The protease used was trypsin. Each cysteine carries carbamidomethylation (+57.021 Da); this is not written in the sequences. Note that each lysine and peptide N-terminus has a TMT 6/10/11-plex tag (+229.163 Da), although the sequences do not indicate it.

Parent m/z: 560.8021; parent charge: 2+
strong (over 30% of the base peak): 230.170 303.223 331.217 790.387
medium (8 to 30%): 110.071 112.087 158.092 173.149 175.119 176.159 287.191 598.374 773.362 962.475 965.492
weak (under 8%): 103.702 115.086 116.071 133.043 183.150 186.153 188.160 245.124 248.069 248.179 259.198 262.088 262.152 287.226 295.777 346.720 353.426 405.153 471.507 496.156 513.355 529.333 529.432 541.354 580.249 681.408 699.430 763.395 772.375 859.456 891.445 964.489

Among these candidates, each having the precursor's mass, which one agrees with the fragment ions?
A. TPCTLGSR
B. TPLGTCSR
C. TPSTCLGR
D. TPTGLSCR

It's B: TPLGTCSR. A count of matched b and y ions gives 5 for A, 9 for B, 3 for C and 4 for D.

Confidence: 99%
Identified fragments: 112.087 imm(R-NH3), 133.043 imm(C(cam)), 158.092 y1-NH3, 175.119 y1, 230.170 tag ion, 245.124 y2-NH3, 248.069 internal-CS, 262.088 internal-TC, 262.152 y2, 303.223 a1, 331.217 b1, 405.153 y3-NH3, 513.355 a3, 541.354 b3, 580.249 y5, 598.374 b4, 681.408 b5-H2O, 699.430 b5, 772.375 y7-H2O, 773.362 y7-NH3, 790.387 y7, 859.456 b6